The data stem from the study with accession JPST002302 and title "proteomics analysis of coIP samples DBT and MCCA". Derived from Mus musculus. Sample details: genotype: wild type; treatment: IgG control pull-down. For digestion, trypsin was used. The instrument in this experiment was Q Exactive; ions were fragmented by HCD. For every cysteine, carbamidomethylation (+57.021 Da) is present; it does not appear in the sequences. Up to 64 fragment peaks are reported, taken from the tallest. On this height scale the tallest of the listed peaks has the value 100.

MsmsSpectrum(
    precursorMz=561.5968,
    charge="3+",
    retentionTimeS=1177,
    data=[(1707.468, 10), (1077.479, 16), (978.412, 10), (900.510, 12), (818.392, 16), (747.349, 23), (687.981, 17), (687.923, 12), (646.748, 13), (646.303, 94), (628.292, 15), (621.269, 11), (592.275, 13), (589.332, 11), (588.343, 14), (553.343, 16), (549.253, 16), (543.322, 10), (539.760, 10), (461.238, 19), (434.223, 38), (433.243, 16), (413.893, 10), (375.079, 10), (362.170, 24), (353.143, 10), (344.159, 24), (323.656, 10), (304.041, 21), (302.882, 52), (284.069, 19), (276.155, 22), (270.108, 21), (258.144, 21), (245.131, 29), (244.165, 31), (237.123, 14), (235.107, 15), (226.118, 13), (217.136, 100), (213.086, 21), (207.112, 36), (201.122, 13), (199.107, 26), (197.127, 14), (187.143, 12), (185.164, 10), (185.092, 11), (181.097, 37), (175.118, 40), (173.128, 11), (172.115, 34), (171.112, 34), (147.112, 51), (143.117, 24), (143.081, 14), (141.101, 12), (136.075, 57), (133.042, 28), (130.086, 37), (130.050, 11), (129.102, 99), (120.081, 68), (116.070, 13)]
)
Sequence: MLPTYVCATPDGTEK - firm
Mods: only the fixed ones; Calculated monoisotopic mass: 1681.7691 Da; Precursor error: -0.3 ppm; Share of listed intensity explained: 50%; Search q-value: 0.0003; Source protein: Hexokinase-2 (Hk2, O08528); Taxon: Mus musculus; Measured neutral mass: 1681.769 Da
Fragment ions: 217.14: a2; 129.10: y1-H2O; 646.30: y6; 136.08: immonium Y; 147.11: y1; 434.22: y4; 130.09: y1-NH3; 245.13: b2; 133.04: immonium C(cam); 362.17: int(PTY); 344.16: int(PTY-H2O); 747.35: y7; 276.16: y2; 258.14: y2-H2O; 270.11: int(PDG); 461.24: int(PTYV); 818.39: y8; 1077.48: y10; 549.25: y5; 628.29: y6-H2O; 621.27: int(PTYVC); 978.41: y9; 323.66: y6 2+